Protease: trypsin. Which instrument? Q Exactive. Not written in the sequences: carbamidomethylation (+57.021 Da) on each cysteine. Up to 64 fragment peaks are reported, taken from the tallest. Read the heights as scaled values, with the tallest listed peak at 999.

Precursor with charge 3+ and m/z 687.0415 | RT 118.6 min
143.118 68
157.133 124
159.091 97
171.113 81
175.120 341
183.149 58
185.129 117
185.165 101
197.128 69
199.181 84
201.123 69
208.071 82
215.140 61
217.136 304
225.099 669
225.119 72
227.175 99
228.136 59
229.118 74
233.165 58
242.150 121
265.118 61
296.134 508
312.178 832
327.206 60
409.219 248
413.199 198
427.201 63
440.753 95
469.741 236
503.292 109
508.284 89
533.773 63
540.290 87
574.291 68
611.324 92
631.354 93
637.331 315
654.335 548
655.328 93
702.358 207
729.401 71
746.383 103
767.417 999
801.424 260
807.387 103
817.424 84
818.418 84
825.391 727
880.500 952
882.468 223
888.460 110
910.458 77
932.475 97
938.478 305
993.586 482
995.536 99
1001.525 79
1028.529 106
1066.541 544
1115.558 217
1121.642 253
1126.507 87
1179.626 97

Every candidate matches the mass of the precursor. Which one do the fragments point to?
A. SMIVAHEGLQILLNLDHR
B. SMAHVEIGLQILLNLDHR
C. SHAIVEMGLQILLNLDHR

Chosen: C (SHAIVEMGLQILLNLDHR). Matched b and y ions: 17 for A, 17 for B and 22 for C.

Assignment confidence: near certain
Marked peaks: 143.118 = GL-CO internal, 157.133 = AI-CO internal, 171.113 = GL internal, 175.120 = y1, 185.129 = AI internal, 199.181 = IL-CO internal, 201.123 = VE-CO internal, 225.099 = b2, 227.175 = IL internal, 228.136 = LN internal, 229.118 = VE internal, 242.150 = LQ internal, 296.134 = b3, 312.178 = y2, 409.219 = b4, 413.199 = b8++, 427.201 = y3, 440.753 = y7++, 469.741 = b9++, 508.284 = b5, 533.773 = b10++, 540.290 = y4, 637.331 = b6, 654.335 = y5, 767.417 = y6, 807.387 = b8-H2O, 825.391 = b8, 880.500 = y7, 938.478 = b9, 993.586 = y8, 1066.541 = b10, 1121.642 = y9, 1179.626 = b11